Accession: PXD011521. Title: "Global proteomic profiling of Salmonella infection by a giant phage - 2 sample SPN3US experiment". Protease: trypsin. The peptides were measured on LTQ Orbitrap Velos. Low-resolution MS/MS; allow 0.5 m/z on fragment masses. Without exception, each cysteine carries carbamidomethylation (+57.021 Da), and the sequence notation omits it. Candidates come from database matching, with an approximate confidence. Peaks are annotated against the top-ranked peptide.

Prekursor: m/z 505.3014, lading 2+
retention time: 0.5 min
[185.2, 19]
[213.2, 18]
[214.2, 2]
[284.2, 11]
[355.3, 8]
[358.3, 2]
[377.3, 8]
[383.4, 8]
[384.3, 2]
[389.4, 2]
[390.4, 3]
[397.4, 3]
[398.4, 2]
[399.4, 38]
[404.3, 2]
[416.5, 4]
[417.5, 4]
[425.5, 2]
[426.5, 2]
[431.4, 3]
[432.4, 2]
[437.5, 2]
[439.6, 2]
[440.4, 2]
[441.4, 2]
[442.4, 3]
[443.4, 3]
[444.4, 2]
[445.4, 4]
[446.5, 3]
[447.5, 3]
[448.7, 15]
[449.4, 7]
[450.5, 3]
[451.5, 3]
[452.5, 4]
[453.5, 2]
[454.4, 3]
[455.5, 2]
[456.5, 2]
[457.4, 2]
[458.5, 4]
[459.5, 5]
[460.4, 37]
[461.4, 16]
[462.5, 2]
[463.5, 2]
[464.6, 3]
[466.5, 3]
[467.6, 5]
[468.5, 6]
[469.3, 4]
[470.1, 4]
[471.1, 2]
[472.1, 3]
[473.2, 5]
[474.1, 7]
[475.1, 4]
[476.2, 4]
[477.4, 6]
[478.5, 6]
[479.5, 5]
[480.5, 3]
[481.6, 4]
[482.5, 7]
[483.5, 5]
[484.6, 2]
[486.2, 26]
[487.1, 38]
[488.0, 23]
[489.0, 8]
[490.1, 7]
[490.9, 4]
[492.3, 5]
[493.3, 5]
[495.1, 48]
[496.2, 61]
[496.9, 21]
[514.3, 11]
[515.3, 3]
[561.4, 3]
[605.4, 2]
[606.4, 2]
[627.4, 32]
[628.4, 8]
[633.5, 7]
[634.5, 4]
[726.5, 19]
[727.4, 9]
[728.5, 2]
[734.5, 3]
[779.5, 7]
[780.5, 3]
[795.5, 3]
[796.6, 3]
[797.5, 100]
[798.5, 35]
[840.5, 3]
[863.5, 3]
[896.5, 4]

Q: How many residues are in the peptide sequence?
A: Peptide length = 9 residues.

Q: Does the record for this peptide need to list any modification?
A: No, there is none to report.

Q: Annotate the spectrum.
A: 797.5: y7, 496.2: parent-18^2, 399.4: y7^2, 798.5: y7 isotope, 627.4: y5, 185.2: a2, 726.5: y6, 213.2: b2, 448.7: y8^2, 284.2: b3, 514.3: y4, 727.4: y6 isotope, 628.4: y5 isotope, 377.3: y3, 383.4: b4, 633.5: b6, 779.5: y7-18, 896.5: y8, 634.5: b6 isotope, 863.5: b8, 515.3: y4 isotope, 734.5: b7, 384.3: b4 isotope

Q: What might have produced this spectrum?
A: IVAVIHTEK, 99%

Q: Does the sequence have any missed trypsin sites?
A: None were missed.

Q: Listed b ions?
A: b2, b3, b4, b6, b7 and b8.